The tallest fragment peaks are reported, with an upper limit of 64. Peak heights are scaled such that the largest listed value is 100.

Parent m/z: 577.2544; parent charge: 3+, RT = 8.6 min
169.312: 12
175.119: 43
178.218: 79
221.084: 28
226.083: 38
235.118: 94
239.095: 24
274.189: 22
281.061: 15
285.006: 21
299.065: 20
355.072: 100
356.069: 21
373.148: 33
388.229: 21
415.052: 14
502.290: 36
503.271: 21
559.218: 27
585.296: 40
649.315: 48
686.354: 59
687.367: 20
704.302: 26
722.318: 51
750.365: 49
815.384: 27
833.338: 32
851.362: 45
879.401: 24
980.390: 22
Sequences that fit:
#1 HPTVGDDEETM[+15.9949]NNVR (confidence 99%)
Modifications: oxidation on M11
Share of listed intensity explained: 43%
Bonds covered: 8 of 14
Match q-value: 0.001
Precursor neutral mass: 1728.741 Da
Order not fixed by the main ion series: H1-P2, T3-D7, M11-N12
Peak assignments: 235.118 b2, 722.318 b7, 750.365 y6, 649.315 y5, 851.362 b8, 175.119 y1, 833.338 b8-H2O, 704.302 b7-H2O, 879.401 y7, 980.390 b9, 274.189 y2, 388.229 y3

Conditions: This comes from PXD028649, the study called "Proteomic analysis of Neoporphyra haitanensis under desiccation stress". The sample material stems from Pyropia haitanensis. The study asks how the intertidal red alga Neoporphyra haitanensis responds at the protein level to desiccation and rehydration cycling. Thalli were air-dried to set relative water contents and then rehydrated. These runs compare fully hydrated thalli with thalli dried to 5% relative water content, using label-free proteomics. Sample conditions: material: thalli; treatment: desiccation to 5% relative water content. Protein digestion was performed with trypsin. Which instrument and fragmentation? Orbitrap Fusion Lumos and HCD.